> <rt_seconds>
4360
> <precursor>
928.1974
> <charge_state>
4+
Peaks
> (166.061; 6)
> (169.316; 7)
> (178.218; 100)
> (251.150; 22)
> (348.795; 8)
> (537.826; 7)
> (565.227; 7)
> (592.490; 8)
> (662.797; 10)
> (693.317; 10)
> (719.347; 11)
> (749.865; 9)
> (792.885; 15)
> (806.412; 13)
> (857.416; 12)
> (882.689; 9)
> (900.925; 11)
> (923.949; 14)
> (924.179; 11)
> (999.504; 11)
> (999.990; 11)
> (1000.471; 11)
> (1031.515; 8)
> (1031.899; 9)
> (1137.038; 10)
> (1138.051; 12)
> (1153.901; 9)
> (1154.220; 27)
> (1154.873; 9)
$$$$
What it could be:
1. LHSFESHK[+114.0429]DEIFQVQWSPHNETILASSGTDR - weak, 60%
2. something unlisted - weak, 40%
Peak labels: b2 251.150, b12 2+ 792.885, p-NH3 4+ 923.949, y8 806.412, b11 2+ 719.347, y18 2+ 999.504, y20 2+ 1137.038, y7 693.317, b10 2+ 662.797, y29 3+ 1153.901

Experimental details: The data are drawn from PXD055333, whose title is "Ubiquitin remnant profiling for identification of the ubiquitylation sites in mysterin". The analysed material came from Homo sapiens. Experimental condition: strain: HEK293T; material: cells; genotype: mysterin RING finger and ATPase mutant (H4014N/K2426A/K2775A) overexpression; extract: K-ε-GG ubiquitin remnant peptide enrichment. Proteins were subjected to digestion with trypsin. Tandem mass spectra were obtained on Orbitrap Fusion Lumos by means of HCD fragmentation.